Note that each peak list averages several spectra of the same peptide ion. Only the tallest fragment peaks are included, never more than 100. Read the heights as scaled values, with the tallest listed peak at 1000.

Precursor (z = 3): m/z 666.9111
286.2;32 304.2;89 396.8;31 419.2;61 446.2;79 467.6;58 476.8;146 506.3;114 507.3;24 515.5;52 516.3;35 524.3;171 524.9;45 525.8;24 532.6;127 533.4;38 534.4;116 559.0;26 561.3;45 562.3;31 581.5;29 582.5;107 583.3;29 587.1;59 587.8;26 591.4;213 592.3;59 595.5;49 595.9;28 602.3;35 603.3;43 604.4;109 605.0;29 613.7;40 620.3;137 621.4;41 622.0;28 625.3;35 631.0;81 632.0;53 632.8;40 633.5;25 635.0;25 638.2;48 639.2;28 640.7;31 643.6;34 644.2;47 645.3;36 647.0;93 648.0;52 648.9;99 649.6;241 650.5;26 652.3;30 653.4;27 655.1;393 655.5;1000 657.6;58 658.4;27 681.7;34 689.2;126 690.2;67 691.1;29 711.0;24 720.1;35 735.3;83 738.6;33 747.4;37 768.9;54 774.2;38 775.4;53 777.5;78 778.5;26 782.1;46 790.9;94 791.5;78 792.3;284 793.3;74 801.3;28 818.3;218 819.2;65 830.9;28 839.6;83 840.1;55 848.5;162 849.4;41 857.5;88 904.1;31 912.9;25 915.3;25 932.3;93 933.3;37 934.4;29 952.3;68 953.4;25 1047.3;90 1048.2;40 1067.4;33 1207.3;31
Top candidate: WVC(cam)DQENDC(cam)GDNSDER - 99%
Explained intensity: 53%; Organism: Rattus norvegicus
Fragment assignments:
y2 304.2
y3 419.2
b3 446.2
y8^2 476.8
y4 506.3
y4+i 507.3
b8^2 524.3
y9^2 534.4
b4 561.3
y10^2 591.4
b9^2 604.4
y5 620.3
y5+i 621.4
y11^2 655.5
b5 689.2
y6 735.3
b13^2 790.9
y7 792.3
y7+i 793.3
b6-NH3 801.3
b6 818.3
b6+i 819.2
b14^2 or y14-H2O^2 848.5
y14^2 857.5
b7-NH3 915.3
b7 932.3
b7+i 933.3
y8 952.3
y8+i 953.4
b8 1047.3
b8+i 1048.2
y9 1067.4

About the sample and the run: Derived from Rattus norvegicus. The data were collected using CID fragmentation. Low-resolution MS/MS; allow 0.5 m/z on fragment masses.